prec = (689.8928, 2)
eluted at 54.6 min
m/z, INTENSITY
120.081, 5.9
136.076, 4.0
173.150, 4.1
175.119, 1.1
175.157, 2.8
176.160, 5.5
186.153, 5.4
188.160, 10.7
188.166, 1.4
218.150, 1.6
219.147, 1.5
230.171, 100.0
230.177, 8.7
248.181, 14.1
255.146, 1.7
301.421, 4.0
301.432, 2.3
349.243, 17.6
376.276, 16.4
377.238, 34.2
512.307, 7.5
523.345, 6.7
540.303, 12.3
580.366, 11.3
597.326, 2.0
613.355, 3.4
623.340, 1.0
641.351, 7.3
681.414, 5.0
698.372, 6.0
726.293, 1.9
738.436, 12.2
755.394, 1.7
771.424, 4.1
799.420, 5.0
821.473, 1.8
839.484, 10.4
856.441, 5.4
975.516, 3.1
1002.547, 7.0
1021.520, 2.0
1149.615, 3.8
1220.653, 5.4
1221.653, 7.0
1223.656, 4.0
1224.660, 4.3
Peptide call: [TMT6plex]-FYTGTGFK[TMT6plex]
P(correct): 99%
Molecular formula: C61[13C]8H101N11[15N]2O16; Calculated monoisotopic mass: 1377.7698 Da; Precursor error: +0.9 ppm; Species: Mus musculus; Observed mass: 1377.771 Da; Order not fixed by the main ion series: none
Peak labels:
| m/z | ion |
|---|---|
| 376.28 | y1 |
| 523.35 | y2 |
| 580.37 | y3 |
| 681.41 | y4 |
| 738.44 | y5 |
| 839.48 | y6 |
| 1002.55 | y7 |
| 377.24 | b1 |
| 540.30 | b2 |
| 641.35 | b3 |
| 698.37 | b4 |
| 799.42 | b5 |
| 856.44 | b6 |
| 821.47 | y6-H2O |
| 623.34 | b3-H2O |
| 349.24 | a1 |
| 512.31 | a2 |
| 613.36 | a3 |
| 771.42 | a5 |
| 120.08 | F immonium |
| 136.08 | Y immonium |
| 230.17 | tag ion |

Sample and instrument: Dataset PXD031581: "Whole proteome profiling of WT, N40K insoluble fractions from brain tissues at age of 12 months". The sample was taken from Mus musculus. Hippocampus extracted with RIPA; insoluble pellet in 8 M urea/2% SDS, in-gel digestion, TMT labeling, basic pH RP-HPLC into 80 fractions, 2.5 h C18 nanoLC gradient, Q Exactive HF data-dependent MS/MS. Enzymatic digestion was performed using trypsin. Run on Q Exactive HF, fragmented with HCD.